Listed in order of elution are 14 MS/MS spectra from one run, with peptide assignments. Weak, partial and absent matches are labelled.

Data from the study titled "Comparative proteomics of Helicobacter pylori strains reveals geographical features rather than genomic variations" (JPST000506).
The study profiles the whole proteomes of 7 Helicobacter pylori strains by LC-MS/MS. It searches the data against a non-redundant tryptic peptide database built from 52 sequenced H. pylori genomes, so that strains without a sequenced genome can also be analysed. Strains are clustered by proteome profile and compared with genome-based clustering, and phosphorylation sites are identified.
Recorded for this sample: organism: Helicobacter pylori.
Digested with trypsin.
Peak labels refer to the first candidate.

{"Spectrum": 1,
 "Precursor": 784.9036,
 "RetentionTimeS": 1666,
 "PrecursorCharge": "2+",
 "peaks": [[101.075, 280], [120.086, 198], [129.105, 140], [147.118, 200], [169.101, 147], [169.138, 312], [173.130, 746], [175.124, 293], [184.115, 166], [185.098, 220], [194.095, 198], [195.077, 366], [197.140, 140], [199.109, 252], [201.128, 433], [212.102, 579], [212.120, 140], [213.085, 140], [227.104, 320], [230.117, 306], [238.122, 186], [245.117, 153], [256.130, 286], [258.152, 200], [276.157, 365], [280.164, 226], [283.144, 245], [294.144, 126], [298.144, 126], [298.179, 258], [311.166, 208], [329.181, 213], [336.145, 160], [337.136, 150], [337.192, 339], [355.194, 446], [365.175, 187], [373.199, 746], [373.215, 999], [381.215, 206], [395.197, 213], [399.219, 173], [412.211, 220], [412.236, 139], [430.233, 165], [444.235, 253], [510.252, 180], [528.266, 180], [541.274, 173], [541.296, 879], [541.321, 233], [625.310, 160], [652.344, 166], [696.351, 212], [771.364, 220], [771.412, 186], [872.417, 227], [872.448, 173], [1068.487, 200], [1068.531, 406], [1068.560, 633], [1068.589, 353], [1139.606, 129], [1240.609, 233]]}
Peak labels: 276.16: y2; 373.22: y3; 541.30: y5; 872.45: y8; 1068.56: y10; 1139.61: y11; 201.13: b2; 329.18: b3; 430.23: b4; 258.15: y2-H2O; 355.19: y3-H2O; 652.34: y6-H2O; 311.17: b3-H2O; 412.21: b4-H2O; 173.13: a2; 298.14: internal EPA; 298.18: internal PVT; 395.20: internal EPAP
Peptide call: TVQTAPVTTEPAPEK, almost certain
Modifications: none | Precursor error: -10.6 ppm | Explained intensity: 38% | Bonds covered: 8 of 14 | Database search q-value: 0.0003 | Measured neutral mass: 1567.793 Da | Residues the ladder does not order: T1-V2, P6-V7, T8-E10, P11-A12, E14-K15

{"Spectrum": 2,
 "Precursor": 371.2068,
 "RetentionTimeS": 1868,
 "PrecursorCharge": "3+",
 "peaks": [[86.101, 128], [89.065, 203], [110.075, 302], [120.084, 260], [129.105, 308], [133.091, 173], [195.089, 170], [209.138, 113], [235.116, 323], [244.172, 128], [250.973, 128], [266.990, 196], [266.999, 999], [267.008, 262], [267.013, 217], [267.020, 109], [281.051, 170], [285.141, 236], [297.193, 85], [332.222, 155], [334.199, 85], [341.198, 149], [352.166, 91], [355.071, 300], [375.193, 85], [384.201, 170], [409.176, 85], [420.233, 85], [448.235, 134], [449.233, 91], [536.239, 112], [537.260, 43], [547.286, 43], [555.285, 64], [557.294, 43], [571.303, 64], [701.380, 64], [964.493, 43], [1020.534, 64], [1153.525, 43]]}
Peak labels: nothing assigned
Peptide call: unassigned
Measured neutral mass: 1110.599 Da

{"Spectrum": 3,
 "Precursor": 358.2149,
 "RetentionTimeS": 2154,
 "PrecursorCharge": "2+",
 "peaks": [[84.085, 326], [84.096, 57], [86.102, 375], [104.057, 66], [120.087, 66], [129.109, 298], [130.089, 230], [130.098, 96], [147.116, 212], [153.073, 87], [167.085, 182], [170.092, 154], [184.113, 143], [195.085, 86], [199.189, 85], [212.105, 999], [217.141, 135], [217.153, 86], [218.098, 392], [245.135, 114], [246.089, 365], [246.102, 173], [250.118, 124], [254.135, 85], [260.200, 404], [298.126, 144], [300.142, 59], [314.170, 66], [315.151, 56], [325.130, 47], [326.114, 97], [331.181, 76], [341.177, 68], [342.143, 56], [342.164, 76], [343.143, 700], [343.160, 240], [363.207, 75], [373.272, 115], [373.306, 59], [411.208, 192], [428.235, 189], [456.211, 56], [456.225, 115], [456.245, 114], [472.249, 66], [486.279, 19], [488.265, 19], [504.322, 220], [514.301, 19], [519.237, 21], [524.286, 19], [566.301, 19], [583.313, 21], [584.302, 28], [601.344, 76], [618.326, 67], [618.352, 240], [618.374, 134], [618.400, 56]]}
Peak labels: nothing assigned
Peptide call: none found
Measured neutral mass: 714.415 Da

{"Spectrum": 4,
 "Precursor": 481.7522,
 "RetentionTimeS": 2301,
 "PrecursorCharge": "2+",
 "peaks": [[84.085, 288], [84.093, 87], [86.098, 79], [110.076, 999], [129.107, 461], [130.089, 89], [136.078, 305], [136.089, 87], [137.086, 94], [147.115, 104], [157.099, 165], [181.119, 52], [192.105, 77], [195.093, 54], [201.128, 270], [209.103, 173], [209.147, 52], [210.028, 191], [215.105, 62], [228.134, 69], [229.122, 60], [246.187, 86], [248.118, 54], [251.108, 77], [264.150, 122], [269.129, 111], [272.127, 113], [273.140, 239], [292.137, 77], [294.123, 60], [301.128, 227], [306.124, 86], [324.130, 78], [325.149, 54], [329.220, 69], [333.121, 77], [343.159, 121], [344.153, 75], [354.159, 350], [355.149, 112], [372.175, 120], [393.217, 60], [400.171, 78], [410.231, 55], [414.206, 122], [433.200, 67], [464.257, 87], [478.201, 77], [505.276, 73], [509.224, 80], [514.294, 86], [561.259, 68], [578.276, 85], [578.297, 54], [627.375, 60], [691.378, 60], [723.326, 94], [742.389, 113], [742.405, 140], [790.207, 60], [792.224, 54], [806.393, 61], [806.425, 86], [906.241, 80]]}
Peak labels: 147.12: y1; 393.22: y3; 464.26: y4; 578.30: y5; 691.38: y6; 806.39: y7; 157.10: b2; 272.13: b3; 329.22: y3-CH4SO; 86.10: immonium L/I
Peptide call: GVDINAM(+15.99)VK, highly likely
Modifications: oxidation on M7 | Precursor error: -0.4 ppm | Explained intensity: 11% | Bonds covered: 6 of 8 | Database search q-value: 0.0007 | Measured neutral mass: 961.490 Da | Residues the ladder does not order: G1-V2, M7-V8

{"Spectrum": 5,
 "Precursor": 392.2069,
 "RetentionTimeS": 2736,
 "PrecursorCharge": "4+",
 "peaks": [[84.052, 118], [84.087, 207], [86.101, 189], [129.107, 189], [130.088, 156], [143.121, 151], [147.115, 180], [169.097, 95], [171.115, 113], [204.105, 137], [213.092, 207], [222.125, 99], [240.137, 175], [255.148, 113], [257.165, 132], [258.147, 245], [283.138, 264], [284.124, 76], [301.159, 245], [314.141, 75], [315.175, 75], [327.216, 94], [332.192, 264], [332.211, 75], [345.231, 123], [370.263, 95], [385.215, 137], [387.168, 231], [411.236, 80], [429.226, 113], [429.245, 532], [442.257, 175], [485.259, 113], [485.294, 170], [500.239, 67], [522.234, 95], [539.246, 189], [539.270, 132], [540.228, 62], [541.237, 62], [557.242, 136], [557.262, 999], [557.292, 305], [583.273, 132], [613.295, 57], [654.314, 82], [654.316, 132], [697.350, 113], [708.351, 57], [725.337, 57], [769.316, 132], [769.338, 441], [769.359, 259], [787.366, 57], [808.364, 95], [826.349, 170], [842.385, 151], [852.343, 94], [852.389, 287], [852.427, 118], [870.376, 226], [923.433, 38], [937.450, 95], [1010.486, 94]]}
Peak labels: 147.12: y1; 332.19: y3; 429.25: y4; 171.12: b2; 327.22: b3; 557.26: b5; 654.32: b6; 769.34: b7; 130.09: y1-NH3; 258.15: y2-NH3; 411.24: y4-H2O; 852.39: b8-H2O; 283.14: internal PGQ
Peptide call: GLRDDPDTPAVPGQK, almost certain
Modifications: none | Precursor error: +8.9 ppm | Explained intensity: 37% | Bonds covered: 8 of 14 | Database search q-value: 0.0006 | Measured neutral mass: 1564.798 Da | Residues the ladder does not order: G1-L2, T8-V11, G13-Q14

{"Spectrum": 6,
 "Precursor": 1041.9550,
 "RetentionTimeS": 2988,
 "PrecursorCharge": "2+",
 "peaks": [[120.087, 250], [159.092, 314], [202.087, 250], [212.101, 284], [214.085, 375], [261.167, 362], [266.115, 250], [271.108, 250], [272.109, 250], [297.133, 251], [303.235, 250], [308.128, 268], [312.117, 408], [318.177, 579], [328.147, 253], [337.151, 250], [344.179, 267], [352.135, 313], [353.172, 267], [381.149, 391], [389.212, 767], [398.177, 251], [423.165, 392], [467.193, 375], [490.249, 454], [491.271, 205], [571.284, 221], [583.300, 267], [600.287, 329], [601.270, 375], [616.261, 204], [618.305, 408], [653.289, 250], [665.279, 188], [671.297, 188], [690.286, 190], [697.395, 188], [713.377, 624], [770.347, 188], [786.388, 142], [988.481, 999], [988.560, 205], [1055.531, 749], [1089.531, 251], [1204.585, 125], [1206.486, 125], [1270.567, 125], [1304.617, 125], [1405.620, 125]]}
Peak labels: 318.18: y4; 389.21: y5; 988.48: y10; 1089.53: y11; 1304.62: y13; 786.39: y8-H2O; 159.09: immonium W
Peptide call: SSSGSSGGATTNTPSWQTAGGGK, about even
Measured neutral mass: 2081.895 Da

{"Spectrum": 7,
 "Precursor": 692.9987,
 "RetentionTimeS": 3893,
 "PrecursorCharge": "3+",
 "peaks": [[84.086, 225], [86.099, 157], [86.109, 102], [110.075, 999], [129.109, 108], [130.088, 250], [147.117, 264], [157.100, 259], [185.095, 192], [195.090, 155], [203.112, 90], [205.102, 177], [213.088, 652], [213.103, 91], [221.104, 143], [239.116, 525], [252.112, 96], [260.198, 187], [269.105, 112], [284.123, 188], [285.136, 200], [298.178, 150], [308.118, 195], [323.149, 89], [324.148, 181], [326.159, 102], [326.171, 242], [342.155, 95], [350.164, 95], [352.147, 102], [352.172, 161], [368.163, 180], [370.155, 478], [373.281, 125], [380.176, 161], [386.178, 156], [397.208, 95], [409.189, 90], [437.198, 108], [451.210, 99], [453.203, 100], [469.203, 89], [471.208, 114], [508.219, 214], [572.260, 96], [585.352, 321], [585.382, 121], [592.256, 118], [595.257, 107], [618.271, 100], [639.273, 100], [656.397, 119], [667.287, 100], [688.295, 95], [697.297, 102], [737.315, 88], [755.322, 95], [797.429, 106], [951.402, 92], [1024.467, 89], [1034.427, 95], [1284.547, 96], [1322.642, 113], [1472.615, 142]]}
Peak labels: 260.20: y2; 373.28: y3; 585.35: y5; 656.40: y6; 370.16: b3; 471.21: b4; 618.27: b5; 755.32: b6; 1284.55: b13; 130.09: y1-NH3; 352.15: b3-H2O; 737.32: b6-H2O; 205.10: a2; 342.16: a3; 284.12: internal APD; 323.15: internal GGHA; 326.17: internal PDI; 397.21: internal APDI; 86.10: immonium L/I
Peptide call: TMHTFHTEGAGGGHAPDIIK, highly likely
Modifications: none | Precursor error: -5.0 ppm | Explained intensity: 29% | Bonds covered: 9 of 19 | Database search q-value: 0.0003 | Source protein: Urease subunit beta (ureB, P69996) | Residues: 269-288 | Species: Helicobacter pylori | Measured neutral mass: 2075.974 Da | Residues the ladder does not order: T1-H3, T7-G13, P16-D17, I19-K20

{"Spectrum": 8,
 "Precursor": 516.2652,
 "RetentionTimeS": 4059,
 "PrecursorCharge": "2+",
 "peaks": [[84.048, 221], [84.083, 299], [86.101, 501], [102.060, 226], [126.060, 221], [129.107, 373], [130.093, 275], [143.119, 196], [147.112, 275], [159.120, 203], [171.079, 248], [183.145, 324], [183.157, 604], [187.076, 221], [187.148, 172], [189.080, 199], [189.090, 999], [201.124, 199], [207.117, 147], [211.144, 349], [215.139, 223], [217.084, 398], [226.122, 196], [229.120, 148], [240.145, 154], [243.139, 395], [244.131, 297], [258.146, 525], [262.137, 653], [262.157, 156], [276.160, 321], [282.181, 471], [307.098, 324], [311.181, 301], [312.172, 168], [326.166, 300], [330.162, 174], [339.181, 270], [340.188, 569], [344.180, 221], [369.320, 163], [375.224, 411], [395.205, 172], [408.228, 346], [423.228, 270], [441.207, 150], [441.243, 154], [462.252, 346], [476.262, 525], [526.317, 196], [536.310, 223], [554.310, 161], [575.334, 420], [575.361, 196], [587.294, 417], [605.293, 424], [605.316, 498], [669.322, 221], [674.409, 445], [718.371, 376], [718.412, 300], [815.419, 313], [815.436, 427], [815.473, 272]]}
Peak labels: 147.11: y1; 262.14: y2; 375.22: y3; 605.32: y5; 718.41: y6; 815.44: y7; 408.23: y7++; 217.08: b2; 244.13: y2-H2O; 587.29: y5-H2O; 189.09: a2; 340.19: internal EPL; 344.18: internal LET
Peptide call: SEPLETLDK, highly likely
Modifications: none | Precursor error: -2.3 ppm | Explained intensity: 29% | Bonds covered: 6 of 8 | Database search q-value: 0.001 | Measured neutral mass: 1030.516 Da | Residues the ladder does not order: S1-E2, E5-T6

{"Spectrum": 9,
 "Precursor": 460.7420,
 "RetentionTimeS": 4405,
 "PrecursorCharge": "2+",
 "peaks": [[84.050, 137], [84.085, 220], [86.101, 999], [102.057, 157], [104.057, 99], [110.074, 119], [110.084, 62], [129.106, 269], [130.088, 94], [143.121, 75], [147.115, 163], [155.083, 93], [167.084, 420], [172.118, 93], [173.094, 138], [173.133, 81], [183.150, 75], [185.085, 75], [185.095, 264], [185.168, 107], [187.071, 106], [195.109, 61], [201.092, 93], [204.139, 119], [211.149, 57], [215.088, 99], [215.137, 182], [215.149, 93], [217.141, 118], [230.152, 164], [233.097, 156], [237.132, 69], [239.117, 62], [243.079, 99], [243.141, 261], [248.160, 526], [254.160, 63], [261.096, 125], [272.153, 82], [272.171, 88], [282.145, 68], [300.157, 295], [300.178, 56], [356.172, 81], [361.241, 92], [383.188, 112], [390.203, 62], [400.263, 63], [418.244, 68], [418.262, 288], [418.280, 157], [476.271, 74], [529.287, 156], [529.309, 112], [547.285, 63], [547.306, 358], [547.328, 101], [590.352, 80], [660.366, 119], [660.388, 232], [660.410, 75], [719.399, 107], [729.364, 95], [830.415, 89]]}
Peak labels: 147.12: y1; 248.16: y2; 361.24: y3; 418.26: y4; 547.31: y5; 660.39: y6; 130.09: y1-NH3; 230.15: y2-H2O; 400.26: y4-H2O; 529.29: y5-H2O; 243.08: b2-H2O; 233.10: a2
Peptide call: EMIEGLTK, highly likely
Modifications: none | Precursor error: +1.1 ppm | Explained intensity: 26% | Bonds covered: 6 of 7 | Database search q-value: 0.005 | Source protein: Sec translocon accessory complex subunit YajC (yajC, Q9ZJ67) | Residues: 38-45 | Species: Helicobacter pylori | Measured neutral mass: 919.469 Da | Residues the ladder does not order: E1-M2

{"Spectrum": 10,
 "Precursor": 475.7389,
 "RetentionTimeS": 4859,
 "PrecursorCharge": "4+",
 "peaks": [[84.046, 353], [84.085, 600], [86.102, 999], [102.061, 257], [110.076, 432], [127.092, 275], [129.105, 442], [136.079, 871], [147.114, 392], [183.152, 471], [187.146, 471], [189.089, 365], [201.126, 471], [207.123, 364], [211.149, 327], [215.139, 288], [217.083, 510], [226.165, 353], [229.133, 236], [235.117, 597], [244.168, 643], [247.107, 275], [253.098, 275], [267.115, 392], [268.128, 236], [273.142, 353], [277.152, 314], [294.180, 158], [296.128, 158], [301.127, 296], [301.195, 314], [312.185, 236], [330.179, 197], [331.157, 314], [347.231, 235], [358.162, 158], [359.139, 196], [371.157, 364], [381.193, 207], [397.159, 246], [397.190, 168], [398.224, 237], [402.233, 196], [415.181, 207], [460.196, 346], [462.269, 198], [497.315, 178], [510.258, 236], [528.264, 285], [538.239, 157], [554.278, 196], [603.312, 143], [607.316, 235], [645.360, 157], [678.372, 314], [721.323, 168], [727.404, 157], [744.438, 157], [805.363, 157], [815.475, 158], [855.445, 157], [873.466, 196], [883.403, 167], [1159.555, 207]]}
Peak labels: 147.11: y1; 244.17: y2; 402.23: y4; 678.37: y6; 217.08: b2; 415.18: b4; 528.26: b5; 497.32: y5-H2O; 510.26: b5-H2O; 189.09: a2; 136.08: immonium Y
Peptide call: TDTPIM(+15.99)AQNPHYISAPK, highly likely
Modifications: oxidation on M6 | Precursor error: +3.6 ppm | Explained intensity: 22% | Bonds covered: 7 of 16 | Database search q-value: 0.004 | Source protein: NADH-quinone oxidoreductase subunit D (nuoD, O25853) | Residues: 298-314 | Species: Helicobacter pylori | Measured neutral mass: 1898.926 Da | Residues the ladder does not order: T1-D2, T3-P4, M6-H11, Y12-I13, S14-A15

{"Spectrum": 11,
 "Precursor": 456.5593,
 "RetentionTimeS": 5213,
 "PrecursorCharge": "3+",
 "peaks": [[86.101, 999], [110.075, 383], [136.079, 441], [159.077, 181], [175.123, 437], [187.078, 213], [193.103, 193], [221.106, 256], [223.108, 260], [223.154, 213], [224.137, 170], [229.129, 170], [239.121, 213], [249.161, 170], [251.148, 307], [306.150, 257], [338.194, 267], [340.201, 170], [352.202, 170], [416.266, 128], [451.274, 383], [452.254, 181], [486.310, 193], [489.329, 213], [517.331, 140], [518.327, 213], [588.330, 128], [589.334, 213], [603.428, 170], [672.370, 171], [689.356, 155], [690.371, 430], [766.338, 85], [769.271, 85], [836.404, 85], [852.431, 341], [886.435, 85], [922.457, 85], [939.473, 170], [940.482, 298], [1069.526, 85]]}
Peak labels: 451.27: y3; 588.33: y4; 852.43: y6; 939.47: y7; 922.46: y7-NH3
Peptide call: IEGESYTHLYR, more likely than not
Measured neutral mass: 1366.656 Da

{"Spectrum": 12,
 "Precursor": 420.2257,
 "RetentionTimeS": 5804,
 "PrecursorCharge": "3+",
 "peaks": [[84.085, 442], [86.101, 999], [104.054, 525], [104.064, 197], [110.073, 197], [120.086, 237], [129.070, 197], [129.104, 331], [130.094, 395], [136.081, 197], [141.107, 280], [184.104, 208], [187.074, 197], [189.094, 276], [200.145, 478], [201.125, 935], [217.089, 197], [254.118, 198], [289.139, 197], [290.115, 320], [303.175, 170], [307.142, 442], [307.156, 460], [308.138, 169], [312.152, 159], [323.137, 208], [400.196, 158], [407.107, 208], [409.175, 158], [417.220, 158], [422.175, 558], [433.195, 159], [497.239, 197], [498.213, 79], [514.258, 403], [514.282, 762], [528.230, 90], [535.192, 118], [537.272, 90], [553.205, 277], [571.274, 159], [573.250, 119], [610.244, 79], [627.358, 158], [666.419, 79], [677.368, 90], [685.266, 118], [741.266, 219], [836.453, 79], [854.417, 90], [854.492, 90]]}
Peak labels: 303.18: y2; 417.22: y3; 514.28: y4; 627.36: y5; 400.20: y3-NH3; 497.24: y4-NH3; 104.05: immonium M
Peptide call: NLIGSM(+15.99)LPNQR, highly likely
Modifications: oxidation on M6 | Precursor error: +4.2 ppm | Explained intensity: 16% | Bonds covered: 4 of 10 | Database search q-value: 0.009 | Measured neutral mass: 1257.655 Da | Residues the ladder does not order: N1-M6, Q10-R11

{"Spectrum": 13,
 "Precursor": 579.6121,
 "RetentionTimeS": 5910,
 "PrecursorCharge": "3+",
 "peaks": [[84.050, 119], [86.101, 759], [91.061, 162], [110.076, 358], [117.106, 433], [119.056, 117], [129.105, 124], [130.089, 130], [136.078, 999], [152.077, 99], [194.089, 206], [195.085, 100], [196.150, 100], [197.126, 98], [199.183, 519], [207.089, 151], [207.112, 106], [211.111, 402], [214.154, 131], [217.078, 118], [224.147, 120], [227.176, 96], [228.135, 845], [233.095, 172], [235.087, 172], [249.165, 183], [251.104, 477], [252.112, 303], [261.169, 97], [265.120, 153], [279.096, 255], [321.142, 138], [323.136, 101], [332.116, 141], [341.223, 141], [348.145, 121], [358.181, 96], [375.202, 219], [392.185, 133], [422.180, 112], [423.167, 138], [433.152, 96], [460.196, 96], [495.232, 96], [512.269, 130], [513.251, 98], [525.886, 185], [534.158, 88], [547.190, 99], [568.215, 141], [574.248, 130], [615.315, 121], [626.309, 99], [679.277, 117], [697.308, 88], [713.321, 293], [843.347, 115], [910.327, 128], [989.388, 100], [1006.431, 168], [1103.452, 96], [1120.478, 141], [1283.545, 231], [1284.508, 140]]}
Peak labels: 375.20: y3; 512.27: y4; 626.31: y5; 1120.48: y9; 1283.55: y10; 228.14: b2; 341.22: b3; 129.11: y1-H2O; 130.09: y1-NH3; 495.23: y4-NH3; 1103.45: y9-NH3; 211.11: b2-NH3; 392.19: internal IYD; 136.08: immonium Y
Peptide call: VQIIYDYESNHNNK, almost certain
Modifications: none | Precursor error: -1.2 ppm | Explained intensity: 30% | Bonds covered: 7 of 13 | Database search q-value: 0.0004 | Measured neutral mass: 1735.814 Da | Residues the ladder does not order: V1-Q2, D6-S9, N12-K14

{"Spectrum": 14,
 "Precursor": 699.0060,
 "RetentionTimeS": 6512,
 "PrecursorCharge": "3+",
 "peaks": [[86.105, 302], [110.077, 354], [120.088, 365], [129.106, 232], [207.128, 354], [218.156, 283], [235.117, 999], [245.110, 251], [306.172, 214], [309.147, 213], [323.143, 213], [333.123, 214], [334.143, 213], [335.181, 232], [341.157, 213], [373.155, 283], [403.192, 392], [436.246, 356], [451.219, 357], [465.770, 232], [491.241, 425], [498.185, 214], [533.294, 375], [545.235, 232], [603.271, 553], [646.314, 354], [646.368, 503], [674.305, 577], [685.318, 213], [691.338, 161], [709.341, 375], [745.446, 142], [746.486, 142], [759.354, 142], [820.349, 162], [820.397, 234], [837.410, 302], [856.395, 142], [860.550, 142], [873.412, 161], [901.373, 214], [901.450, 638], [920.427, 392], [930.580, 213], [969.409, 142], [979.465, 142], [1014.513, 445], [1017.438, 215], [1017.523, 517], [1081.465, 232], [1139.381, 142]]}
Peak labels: 491.24: y5; 709.34: y7; 837.41: y8; 603.27: b6; 674.31: b7; 451.22: b9++; 1014.51: b10; 691.34: y7-H2O; 820.40: y8-NH3; 646.31: y12-NH3++; 685.32: b13-NH3++; 334.14: internal AFD; 373.16: internal PM(+15.99)Q; 646.37: internal PHALNL
Peptide call: GSSHPHALNLPM(+15.99)QAFDASAK, highly likely
Modifications: oxidation on M12 | Precursor error: +0.4 ppm | Explained intensity: 33% | Bonds covered: 7 of 19 | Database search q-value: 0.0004 | Measured neutral mass: 2093.996 Da | Residues the ladder does not order: G1-H6, L8-N9, P11-M12, A14-F15, D16-K20